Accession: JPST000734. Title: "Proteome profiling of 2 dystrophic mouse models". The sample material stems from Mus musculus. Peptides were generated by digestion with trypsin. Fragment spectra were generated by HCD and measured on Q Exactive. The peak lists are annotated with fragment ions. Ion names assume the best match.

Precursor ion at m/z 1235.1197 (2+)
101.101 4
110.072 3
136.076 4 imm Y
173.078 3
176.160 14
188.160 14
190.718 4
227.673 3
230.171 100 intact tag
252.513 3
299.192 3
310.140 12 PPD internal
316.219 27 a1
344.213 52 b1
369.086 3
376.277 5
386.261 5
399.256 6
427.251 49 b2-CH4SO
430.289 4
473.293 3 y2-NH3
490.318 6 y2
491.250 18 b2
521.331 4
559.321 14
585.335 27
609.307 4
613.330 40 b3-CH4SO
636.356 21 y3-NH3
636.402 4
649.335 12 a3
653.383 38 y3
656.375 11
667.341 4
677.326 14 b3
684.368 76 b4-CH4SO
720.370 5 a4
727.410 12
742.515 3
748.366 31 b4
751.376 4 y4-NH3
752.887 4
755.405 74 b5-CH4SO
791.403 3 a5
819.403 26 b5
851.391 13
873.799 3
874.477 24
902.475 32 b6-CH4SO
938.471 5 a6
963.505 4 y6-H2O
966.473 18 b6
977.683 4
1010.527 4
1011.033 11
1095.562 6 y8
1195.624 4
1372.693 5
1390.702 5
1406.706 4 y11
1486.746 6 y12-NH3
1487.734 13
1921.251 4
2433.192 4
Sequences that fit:
1) (+229.16)-NM(+15.99)WAAFPPDVGGNVDYK(+229.16)N (0.99)
Bond coverage: 10 of 17 | Observed mass: 2468.225 Da | Specificity: one end was not made by the enzyme